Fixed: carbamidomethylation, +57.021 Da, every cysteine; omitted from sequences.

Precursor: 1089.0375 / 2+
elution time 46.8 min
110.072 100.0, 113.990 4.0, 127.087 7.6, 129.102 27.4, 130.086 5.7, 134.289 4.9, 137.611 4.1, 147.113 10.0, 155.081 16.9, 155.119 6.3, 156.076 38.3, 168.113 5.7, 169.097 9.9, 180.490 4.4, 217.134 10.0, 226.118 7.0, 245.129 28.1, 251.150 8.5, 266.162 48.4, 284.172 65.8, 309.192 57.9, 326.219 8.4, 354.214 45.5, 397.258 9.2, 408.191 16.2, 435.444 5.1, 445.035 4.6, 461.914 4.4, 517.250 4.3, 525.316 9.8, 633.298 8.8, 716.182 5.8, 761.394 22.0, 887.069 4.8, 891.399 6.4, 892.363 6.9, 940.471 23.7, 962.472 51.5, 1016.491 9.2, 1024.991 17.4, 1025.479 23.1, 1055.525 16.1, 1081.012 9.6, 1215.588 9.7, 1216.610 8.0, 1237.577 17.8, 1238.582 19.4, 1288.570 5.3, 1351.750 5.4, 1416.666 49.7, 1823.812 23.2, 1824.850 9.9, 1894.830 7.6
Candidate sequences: {"KGPAPFYPLEDGTAGEQLHK plus a sodium ion in place of a proton (+21.982 Da), site not determined": "40%"}
Precursor neutral mass: 2176.060 Da
Assigned peaks:
- y1, 147.113
- y2, 284.172
- y3, 397.258
- y4, 525.316
- y9, 940.471
- y10, 1055.525
- y13, 1416.666
- y19++, 1024.991
- b4, 354.214
- b7, 761.394
- b11, 1237.577
- y1-H2O, 129.102
- y1-NH3, 130.086
- y2-H2O, 266.162
- y19-NH3++, 1016.491
- b2-H2O, 168.113
- b2-NH3, 169.097
- a4, 326.219
- internal GP-CO, 127.087
- internal GP, 155.081
- internal PF-CO, 217.134
- internal GPA, 226.118
- internal PF, 245.129
- internal LH, 251.150
- internal PFY, 408.191
- immonium H, 110.072
- b11 iso1, 1238.582

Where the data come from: Enzyme: trypsin. The peptide ions were fragmented by HCD; the mass spectrometer was Q Exactive.